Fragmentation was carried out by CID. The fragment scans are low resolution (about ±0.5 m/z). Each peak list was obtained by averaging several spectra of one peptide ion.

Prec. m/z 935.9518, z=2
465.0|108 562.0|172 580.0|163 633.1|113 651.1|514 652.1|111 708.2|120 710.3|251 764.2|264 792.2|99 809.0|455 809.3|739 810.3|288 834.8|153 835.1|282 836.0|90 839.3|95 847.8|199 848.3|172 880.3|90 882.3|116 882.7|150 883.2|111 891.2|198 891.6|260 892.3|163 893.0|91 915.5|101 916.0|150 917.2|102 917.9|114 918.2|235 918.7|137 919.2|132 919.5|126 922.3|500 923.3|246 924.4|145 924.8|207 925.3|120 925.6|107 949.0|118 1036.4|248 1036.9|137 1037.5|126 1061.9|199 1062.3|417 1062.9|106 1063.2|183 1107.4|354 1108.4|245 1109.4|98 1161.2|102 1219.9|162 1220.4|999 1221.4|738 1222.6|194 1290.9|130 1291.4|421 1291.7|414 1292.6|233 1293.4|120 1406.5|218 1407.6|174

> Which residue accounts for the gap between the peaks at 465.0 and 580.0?
They sit 115.0 apart, and that matches aspartate (D) (residue mass 115.0).

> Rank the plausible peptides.
1. SGVSHELVLNAIADC[+57.0215]QSA 99%

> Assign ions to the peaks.
1220.4 b12
809.3 b8
1221.4 b12 isotope
651.1 y6
922.3 b9
1291.4 b13
1062.3 y10
1107.4 b11
810.3 b8 isotope
835.1 y8
764.2 y7
710.3 b7
1036.4 b10
923.3 b9 isotope
1108.4 b11 isotope
1406.5 b14
1407.6 b14 isotope
562.0 y5-H2O
580.0 y5
633.1 y6-H2O
652.1 y6 isotope
465.0 y4
1161.2 y11
836.0 y8 isotope

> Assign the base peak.
The annotation at m/z 1220.4 is b12, which stands for the first 12 residues (SGVSHELVLNAI), charge 1+.

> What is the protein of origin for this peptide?
3-dehydroquinate synthase (aroB, P07639), residues 345 to 362.

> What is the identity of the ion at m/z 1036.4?
Peak m/z 1036.4 -> b10: the first 10 residues (SGVSHELVLN), charge 1+.

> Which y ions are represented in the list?
y4, y5, y6, y7, y8, y10 and y11.